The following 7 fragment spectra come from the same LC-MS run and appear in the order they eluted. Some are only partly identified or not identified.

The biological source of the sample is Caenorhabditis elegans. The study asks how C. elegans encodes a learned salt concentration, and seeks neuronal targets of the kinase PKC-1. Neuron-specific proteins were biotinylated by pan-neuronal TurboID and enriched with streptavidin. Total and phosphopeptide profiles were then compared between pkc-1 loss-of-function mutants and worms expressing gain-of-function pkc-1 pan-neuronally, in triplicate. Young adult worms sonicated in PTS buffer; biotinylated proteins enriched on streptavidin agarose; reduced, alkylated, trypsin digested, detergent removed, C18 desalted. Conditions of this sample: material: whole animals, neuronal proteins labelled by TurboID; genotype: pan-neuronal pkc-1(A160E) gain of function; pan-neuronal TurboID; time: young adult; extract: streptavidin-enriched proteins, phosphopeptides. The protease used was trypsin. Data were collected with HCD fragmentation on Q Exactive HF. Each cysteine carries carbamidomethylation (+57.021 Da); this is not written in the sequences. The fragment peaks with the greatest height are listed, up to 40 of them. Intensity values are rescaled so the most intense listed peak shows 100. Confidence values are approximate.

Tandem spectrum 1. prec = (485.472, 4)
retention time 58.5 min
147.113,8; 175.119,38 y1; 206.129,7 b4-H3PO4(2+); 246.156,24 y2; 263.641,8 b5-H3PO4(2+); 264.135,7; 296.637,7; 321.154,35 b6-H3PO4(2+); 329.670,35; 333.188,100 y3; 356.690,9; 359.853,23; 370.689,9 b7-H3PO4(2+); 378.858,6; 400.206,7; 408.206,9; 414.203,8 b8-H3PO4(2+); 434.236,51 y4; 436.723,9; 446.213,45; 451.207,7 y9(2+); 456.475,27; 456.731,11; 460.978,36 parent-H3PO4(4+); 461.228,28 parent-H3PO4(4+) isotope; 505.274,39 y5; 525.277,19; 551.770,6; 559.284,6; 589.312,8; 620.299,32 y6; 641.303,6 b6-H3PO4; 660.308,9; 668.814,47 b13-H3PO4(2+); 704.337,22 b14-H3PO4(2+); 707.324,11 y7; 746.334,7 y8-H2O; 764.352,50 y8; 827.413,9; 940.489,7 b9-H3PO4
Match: S[Phospho]GKRDDVSLHGSDATSAR - 0.99
Monoisotopic mass: 1937.8592 Da
Backbone bonds with an ion: 9 of 17
Protein match: Microtubule-actin cross-linking factor 1 (vab-10, A0A1N7SYP3)
Position in protein: 292-309
Measured neutral mass: 1937.859 Da

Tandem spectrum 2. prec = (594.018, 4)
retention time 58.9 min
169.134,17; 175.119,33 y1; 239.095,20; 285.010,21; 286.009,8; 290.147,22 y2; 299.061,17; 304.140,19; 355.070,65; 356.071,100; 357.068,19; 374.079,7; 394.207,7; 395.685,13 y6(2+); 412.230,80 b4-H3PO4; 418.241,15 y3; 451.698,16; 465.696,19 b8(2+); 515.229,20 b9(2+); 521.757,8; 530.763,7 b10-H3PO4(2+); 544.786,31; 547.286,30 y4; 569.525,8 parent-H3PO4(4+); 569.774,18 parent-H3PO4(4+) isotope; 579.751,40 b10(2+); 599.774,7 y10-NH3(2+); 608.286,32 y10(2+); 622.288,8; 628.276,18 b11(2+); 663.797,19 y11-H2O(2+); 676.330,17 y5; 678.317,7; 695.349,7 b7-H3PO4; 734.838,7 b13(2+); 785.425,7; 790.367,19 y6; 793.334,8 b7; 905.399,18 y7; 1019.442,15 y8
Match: RATT[Phospho]PEGHVEPVNDNEEKDR - 0.75; alternatively RAT[Phospho]TPEGHVEPVNDNEEKDR - 0.25
Protein match: Calponin-homology (CH) domain-containing protein (fln-2, D0VWL6)
Position in protein: 1514-1533
Measured neutral mass: 2372.043 Da

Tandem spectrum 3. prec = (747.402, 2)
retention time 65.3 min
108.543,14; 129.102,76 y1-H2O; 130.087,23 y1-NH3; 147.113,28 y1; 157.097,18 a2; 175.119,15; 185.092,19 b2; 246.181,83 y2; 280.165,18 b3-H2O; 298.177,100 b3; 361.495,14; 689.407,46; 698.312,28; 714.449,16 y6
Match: SPLITTS[Phospho]PKKDVK - 0.60; alternatively SPLIT[Phospho]TSPKKDVK - 0.20; alternatively SPLITT[Phospho]SPKKDVK - 0.10
Protein match: Ion_trans_2 domain-containing protein (C17H12.10, O45081)
Position in protein: 12-24
Measured neutral mass: 1492.789 Da

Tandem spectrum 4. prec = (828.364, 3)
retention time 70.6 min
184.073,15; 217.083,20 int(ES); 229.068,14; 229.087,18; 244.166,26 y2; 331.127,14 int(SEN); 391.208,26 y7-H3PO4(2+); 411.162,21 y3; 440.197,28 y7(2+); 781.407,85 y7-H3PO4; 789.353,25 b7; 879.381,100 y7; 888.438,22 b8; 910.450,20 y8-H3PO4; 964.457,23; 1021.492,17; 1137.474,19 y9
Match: VKEESTDVSENQEEPEELS[Phospho]PK - 0.90
Monoisotopic mass: 2482.0636 Da
Backbone bonds with an ion: 6 of 20
Protein match: Protein kinase domain-containing protein (C27D6.11, Q4U220)
Position in protein: 2-22
Measured neutral mass: 2482.070 Da

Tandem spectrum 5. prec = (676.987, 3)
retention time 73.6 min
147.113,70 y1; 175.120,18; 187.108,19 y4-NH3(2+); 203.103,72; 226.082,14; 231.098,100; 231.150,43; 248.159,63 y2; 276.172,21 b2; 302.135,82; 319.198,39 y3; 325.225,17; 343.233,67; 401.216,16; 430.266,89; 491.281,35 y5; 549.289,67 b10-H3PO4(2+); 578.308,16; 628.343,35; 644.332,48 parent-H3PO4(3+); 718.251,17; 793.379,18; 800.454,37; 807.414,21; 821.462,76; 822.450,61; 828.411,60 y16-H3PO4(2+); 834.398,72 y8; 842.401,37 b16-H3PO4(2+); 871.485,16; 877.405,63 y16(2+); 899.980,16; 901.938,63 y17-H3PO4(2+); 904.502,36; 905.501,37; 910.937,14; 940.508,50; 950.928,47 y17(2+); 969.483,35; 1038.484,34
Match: KFAEVERPAS[Phospho]PMDTAATK - 0.90
Monoisotopic mass: 2027.9387 Da
Backbone bonds with an ion: 7 of 17
Protein match: RIIa domain-containing protein (CELE_F39H12.3, Q20199)
Position in protein: 70-87
Measured neutral mass: 2027.939 Da

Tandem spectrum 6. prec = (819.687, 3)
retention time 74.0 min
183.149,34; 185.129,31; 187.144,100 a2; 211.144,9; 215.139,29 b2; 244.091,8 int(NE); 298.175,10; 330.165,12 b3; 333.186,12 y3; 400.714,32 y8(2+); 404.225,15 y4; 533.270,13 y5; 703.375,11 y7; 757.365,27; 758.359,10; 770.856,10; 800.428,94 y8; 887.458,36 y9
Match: TIDTTNESDNS[Phospho]PTNSPGLEASAR - 0.60; alternatively TIDTTNES[Phospho]DNSPTNSPGLEASAR - 0.10; alternatively TIDTT[Phospho]NESDNSPTNSPGLEASAR - 0.05; alternatively TIDT[Phospho]TNESDNSPTNSPGLEASAR - 0.05
Protein match: Eukaryotic elongation factor 2 kinase (efk-1, O01991)
Position in protein: 2-24
Measured neutral mass: 2456.039 Da

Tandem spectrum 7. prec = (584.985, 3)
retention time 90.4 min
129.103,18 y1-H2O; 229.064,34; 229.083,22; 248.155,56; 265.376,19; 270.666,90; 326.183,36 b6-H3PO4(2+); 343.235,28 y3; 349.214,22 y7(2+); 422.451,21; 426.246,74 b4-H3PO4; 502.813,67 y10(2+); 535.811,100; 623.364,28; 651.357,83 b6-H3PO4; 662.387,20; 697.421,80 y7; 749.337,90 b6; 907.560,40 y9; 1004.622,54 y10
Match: RSLS[Phospho]PQPPLPSVAPVK - 0.80; alternatively RS[Phospho]LSPQPPLPSVAPVK - 0.10
Measured neutral mass: 1751.933 Da